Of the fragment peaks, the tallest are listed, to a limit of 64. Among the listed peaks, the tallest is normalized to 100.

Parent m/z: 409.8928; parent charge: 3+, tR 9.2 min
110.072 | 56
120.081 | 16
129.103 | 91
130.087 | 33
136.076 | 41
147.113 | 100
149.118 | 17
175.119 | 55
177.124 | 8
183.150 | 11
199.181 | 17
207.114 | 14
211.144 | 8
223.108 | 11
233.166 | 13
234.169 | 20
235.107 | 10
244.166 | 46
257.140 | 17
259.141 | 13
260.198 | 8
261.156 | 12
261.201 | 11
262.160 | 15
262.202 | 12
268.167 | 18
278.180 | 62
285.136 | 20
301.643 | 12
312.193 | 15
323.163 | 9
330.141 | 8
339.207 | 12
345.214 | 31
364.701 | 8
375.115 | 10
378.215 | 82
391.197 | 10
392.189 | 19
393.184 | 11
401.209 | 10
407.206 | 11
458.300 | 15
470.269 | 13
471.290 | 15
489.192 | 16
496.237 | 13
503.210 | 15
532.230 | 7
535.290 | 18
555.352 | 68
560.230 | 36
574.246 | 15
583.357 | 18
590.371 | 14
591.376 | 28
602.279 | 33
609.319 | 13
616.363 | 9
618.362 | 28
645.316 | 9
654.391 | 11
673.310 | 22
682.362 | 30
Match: VKN(deam)GSDAPITPK [0.90]
Molecular formula: C53H90N14O19
Theoretical neutral mass: 1226.6507 Da
Precursor mass error: +4.8 ppm
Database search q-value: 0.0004
Source protein: DUF2193 domain-containing protein (MMP0961, Q6LYM9)
Residues: 391-402
Protein's organism: Methanococcus maripaludis
Observed mass: 1226.657 Da
Stretches of unproven order: V1-D6
Fragment ions:
- 129.10: y1-18
- 130.09: y1-17
- 147.11: y1
- 211.14: b2-17
- 244.17: y2
- 278.18: y5^2+
- 301.64: b6^2+
- 312.19: internal PIT
- 345.21: y3
- 375.12: internal N(deam)GSD
- 458.30: y4
- 555.35: y5
- 602.28: b6
- 673.31: b7

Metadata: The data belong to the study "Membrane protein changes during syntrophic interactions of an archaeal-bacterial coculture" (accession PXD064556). Species in the dataset: Nitratidesulfovibrio vulgaris str. Hildenborough and Methanococcus maripaludis S2. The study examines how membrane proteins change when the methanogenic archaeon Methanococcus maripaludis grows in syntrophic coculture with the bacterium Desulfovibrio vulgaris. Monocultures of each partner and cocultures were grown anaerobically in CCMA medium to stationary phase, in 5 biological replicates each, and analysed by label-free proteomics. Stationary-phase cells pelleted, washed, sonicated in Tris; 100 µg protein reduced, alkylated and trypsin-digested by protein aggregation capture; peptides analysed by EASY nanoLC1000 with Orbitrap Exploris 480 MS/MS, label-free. Sample conditions: treatment: monoculture; material: whole cells; medium: CCMA medium, anaerobic, 37 °C; time: stationary phase. Proteins were digested with trypsin. Instrument: Orbitrap Exploris 480; fragmentation: HCD.